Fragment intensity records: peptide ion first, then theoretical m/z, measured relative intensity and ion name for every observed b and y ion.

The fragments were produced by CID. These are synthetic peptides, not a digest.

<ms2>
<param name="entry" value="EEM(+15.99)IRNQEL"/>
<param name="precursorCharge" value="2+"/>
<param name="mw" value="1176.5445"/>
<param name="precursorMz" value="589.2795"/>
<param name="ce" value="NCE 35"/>
<mz>523.732 659.347 772.431 917.415 503.246 675.313 389.203 395.182 919.467 460.237 261.145 406.128 519.212 789.356 259.092 459.211 1046.457 386.719 330.177 338.160 1048.509</mz>
<intensity>999 817 293 211 209 164 160 150 147 124 115 90 66 66 55 54 33 11 6 4 4</intensity>
<ann>"b8^2+" "y5" "y6" "b7" "y4" "b5" "y3" "b6^2+" "y7" "y7^2+" "y2" "b3" "b4" "b6" "b2" "b7^2+" "b8" "y6^2+" "y5^2+" "b5^2+" "y8"</ann>
</ms2>

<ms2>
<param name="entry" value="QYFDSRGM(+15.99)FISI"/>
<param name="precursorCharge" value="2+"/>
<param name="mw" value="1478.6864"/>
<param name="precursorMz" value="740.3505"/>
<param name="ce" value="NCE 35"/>
<mz>631.287 674.803 574.745 926.476 1188.572 1261.567 1001.415 219.134 1041.503 1148.483 683.343 797.358 554.225 439.198 479.286 292.129 332.218 839.444 626.322 676.321 521.255 501.211 641.257 594.790 854.379 399.182 1351.635 463.742 1348.599 420.226</mz>
<intensity>999 532 519 276 256 205 185 155 144 138 131 103 97 87 81 76 64 54 48 45 38 31 29 24 23 22 14 7 5 4</intensity>
<ann>"b10^2+" "b11^2+" "b9^2+" "y8" "y10" "b10" "b8" "y2" "y9" "b9" "y6" "b6" "b4" "b3" "y4" "b2" "y3" "y7" "y5" "y11^2+" "y9^2+" "b8^2+" "b5" "y10^2+" "b7" "b6^2+" "y11" "y8^2+" "b11" "y7^2+"</ann>
</ms2>

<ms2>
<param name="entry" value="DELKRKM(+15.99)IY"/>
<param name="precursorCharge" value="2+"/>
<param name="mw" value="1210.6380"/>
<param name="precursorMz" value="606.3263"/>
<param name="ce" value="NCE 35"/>
<mz>484.292 548.813 515.789 770.452 726.397 427.749 245.077 854.492 459.247 570.296 642.357 442.201 385.730 967.576 917.487 295.165 486.256 358.161 182.081 1030.571 285.651 1096.618</mz>
<intensity>999 704 581 129 102 97 71 67 59 52 50 44 35 31 31 26 15 14 8 4 1 1</intensity>
<ann>"y7^2+" "y8^2+" "b8^2+" "b6" "y5" "y6^2+" "b2" "y6" "b7^2+" "y4" "b5" "y3" "b6^2+" "y7" "b7" "y2" "b4" "b3" "y1" "b8" "y4^2+" "y8"</ann>
</ms2>

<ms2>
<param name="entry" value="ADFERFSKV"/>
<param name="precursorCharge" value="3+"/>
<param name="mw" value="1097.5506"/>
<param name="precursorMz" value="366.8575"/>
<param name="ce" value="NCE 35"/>
<mz>456.751 514.264 187.071 383.216 383.680 318.695 491.243 334.140 310.145 480.282 333.213 118.086 619.283 246.181 427.196 463.182 240.644 636.383 853.384 167.110 765.425 766.352</mz>
<intensity>999 178 122 64 64 31 29 27 17 10 7 6 3 3 3 3 2 1 1 1 1 1</intensity>
<ann>"y7^2+" "y8^2+" "b2" "y6^2+" "b6^2+" "y5^2+" "b8^2+" "b3" "b5^2+" "y4" "y3" "y1" "b5" "y2" "b7^2+" "b4" "y4^2+" "y5" "b7" "y3^2+" "y6" "b6"</ann>
</ms2>

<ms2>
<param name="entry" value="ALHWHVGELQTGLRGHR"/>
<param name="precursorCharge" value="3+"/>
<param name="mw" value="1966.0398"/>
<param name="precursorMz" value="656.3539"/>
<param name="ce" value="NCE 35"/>
<mz>823.437 730.397 638.385 645.326 612.334 891.967 322.187 519.302 744.394 896.971 583.823 721.881 661.868 508.267 828.442 586.304 525.300 462.760 930.458 796.454 369.199 522.275 323.166 1037.596 695.406 799.931 665.339 924.512 401.211 1043.542 801.415 312.178 1166.639 948.509 348.207 263.154 1171.601 1223.660 185.103 185.128 1272.648 1442.754 1322.729 1329.670 1655.876</mz>
<intensity>999 855 657 539 439 162 158 152 131 121 107 107 96 82 56 51 41 38 35 34 33 31 29 28 28 27 21 19 18 16 15 15 15 10 8 8 2 2 2 2 2 1 1 1 1</intensity>
<ann>"y14^2+" "y13^2+" "y5" "b5" "y11^2+" "y15^2+" "b3" "y9^2+" "b6" "b16^2+" "y10^2+" "b13^2+" "y12^2+" "b4" "b15^2+" "b10^2+" "y4" "y8^2+" "b8" "y7" "y3" "b9^2+" "b5^2+" "y9" "y6" "b14^2+" "b12^2+" "y8" "b7^2+" "b9" "b7" "y2" "y10" "y16^2+" "y6^2+" "y4^2+" "b10" "y11" "y3^2+" "b2" "b11" "b13" "y12" "b12" "b15"</ann>
</ms2>

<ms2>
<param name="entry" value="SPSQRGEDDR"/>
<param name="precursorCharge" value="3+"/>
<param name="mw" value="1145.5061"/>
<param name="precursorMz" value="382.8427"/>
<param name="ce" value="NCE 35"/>
<mz>481.718 185.092 374.173 290.146 530.244 371.678 429.191 438.202 486.704 175.119 400.183 272.124 278.646 591.237 405.173 534.215 296.122 203.090 556.284 613.305 307.156 875.397 962.429</mz>
<intensity>999 258 212 177 138 136 135 118 93 74 36 34 22 21 21 13 9 7 4 3 2 1 1</intensity>
<ann>"y8^2+" "b2" "y6^2+" "y2" "y9^2+" "b7^2+" "b8^2+" "y7^2+" "b9^2+" "y1" "b4" "b3" "b5^2+" "y5" "y3" "y4" "y5^2+" "y3^2+" "b5" "b6" "b6^2+" "y7" "y8"</ann>
</ms2>

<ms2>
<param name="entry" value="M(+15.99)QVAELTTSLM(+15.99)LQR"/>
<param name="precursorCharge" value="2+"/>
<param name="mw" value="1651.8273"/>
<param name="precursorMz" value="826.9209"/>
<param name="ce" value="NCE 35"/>
<mz>965.508 864.461 1278.672 763.413 1078.593 1207.635 375.170 676.381 563.297 688.333 789.381 1377.741 575.249 416.262 446.207 276.101 890.429 1237.580 689.374 1478.723 977.461 303.178 1350.664 1090.545 753.403 483.258 1505.799 604.321</mz>
<intensity>999 669 605 569 541 375 329 326 321 297 225 214 191 176 140 122 112 101 96 91 80 78 68 67 20 12 8 8</intensity>
<ann>"y8" "y7" "y11" "y6" "y9" "y10" "b3" "y5" "y4" "b6" "b7" "y12" "b5" "y3" "b4" "b2" "b8" "b11" "y12^2+" "b13" "b9" "y2" "b12" "b10" "y13^2+" "y8^2+" "y13" "y10^2+"</ann>
</ms2>

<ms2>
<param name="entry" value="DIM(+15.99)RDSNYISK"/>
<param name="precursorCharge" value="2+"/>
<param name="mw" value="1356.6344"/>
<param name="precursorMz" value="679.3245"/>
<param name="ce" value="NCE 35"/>
<mz>647.282 621.811 1124.504 1011.420 234.145 711.367 1211.536 848.357 506.214 347.229 510.292 606.272 565.269 826.394 532.255 624.335 1129.531 734.314 982.495 562.756 491.751 424.682 376.154 229.118 367.661 356.187 1242.615 413.701 324.145</mz>
<intensity>999 119 110 61 37 36 31 25 22 14 12 12 11 9 7 5 4 4 3 2 2 2 2 1 1 1 1 1 1</intensity>
<ann>"b5" "y10^2+" "b9" "b8" "y2" "y6" "b10" "b7" "b8^2+" "y3" "y4" "b10^2+" "y9^2+" "y7" "b4" "y5" "y9" "b6" "y8" "b9^2+" "y8^2+" "b7^2+" "b3" "b2" "b6^2+" "y6^2+" "y10" "y7^2+" "b5^2+"</ann>
</ms2>